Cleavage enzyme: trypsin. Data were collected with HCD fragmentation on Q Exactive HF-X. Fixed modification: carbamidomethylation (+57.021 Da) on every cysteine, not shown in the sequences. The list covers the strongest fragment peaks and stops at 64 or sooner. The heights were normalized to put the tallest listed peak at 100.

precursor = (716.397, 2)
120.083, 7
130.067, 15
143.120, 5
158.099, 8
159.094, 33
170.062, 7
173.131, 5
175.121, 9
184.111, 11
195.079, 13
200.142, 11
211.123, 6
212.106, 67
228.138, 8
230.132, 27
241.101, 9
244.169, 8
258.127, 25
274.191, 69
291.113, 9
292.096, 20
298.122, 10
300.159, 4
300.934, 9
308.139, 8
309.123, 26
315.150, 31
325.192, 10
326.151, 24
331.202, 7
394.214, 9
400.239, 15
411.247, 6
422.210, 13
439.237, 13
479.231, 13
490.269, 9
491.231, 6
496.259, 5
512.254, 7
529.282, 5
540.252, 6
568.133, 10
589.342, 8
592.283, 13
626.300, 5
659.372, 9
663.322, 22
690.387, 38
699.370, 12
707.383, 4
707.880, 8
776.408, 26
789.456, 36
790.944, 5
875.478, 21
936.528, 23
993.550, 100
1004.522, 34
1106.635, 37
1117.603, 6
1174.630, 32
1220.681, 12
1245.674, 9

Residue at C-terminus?
Arginine, i.e. R.

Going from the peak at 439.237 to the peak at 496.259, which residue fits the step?
A difference of 57.022 is observed; it matches glycine (G), residue mass 57.021.

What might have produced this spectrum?
NPNLGFVTVTDVR
Chance of being right: 0.99

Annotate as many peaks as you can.
993.550 [y9] | 274.191 [y2] | 212.106 [b2] | 690.387 [y6] | 1106.635 [y10] | 789.456 [y7] | 309.123 [b3-NH3] | 326.151 [b3] | 936.528 [y8] | 439.237 [b4] | 479.231 [b5-NH3] | 195.079 [b2-NH3] | 422.210 [b4-NH3] | 1220.681 [y11] | 184.111 [a2] | 200.142 [NL-CO internal] | 325.192 [PNL internal] | 175.121 [y1] | 659.372 [y12++] | 490.269 [y4] | 308.139 [b3-H2O] | 589.342 [y5] | 228.138 [NL internal] | 707.880 [precursor-NH3++] | 120.083 [imm(F)] | 529.282 [PNLGF internal] | 626.300 [b6-NH3] | 496.259 [b5] | 707.383 [precursor-H2O++]
Looks chimeric with: WAGIEVIATCSPK (2+, m/z 716.38): 244.169 [y2] | 258.127 [b2] | 315.150 [b3] | 331.202 [y3] | 592.283 [y5] | 663.322 [y6] | 776.408 [y7] | 875.478 [y8] | 1004.522 [y9] | 1117.603 [y10] | 1174.630 [y11] | 1245.674 [y12]